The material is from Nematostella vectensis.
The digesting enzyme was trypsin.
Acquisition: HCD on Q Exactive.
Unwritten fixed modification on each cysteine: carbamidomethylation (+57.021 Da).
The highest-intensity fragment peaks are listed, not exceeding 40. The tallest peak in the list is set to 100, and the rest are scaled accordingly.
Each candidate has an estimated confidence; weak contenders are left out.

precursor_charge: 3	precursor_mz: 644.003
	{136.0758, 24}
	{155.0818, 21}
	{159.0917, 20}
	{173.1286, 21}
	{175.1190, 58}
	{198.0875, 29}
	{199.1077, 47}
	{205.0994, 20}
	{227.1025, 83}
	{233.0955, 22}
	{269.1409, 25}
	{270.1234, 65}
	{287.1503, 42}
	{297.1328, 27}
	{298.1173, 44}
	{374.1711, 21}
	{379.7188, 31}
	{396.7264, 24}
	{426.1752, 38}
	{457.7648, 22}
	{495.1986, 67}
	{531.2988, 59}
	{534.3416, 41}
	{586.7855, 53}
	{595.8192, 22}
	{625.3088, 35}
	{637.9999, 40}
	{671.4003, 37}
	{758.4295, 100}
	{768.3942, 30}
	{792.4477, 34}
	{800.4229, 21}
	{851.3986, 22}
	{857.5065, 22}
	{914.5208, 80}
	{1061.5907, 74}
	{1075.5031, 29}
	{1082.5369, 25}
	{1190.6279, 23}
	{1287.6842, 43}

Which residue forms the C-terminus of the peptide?
R (arginine).

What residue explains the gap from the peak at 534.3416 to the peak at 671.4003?
That is a gap of 137.0587, so it matches histidine (H) (residue mass 137.0589).

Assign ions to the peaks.
* 159.0917 = imm W
* 175.1190 = y1
* 199.1077 = internal PE-CO
* 205.0994 = internal FG
* 227.1025 = internal PE
* 287.1503 = a2
* 297.1328 = b2-H2O
* 298.1173 = b2-NH3
* 374.1711 = internal PEF
* 379.7188 = y6 2+
* 426.1752 = b3-NH3
* 457.7648 = y8 2+
* 531.2988 = y9 2+
* 534.3416 = y4
* 595.8192 = y10 2+
* 625.3088 = b5-H2O
* 637.9999 = parent-H2O 3+
* 671.4003 = y5
* 758.4295 = y6
* 851.3986 = b7-H2O
* 857.5065 = y7
* 914.5208 = y8
* 1061.5907 = y9
* 1190.6279 = y10
* 1287.6842 = y11

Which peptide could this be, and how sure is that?
- QWQSLPEFGVSHFIVR | confident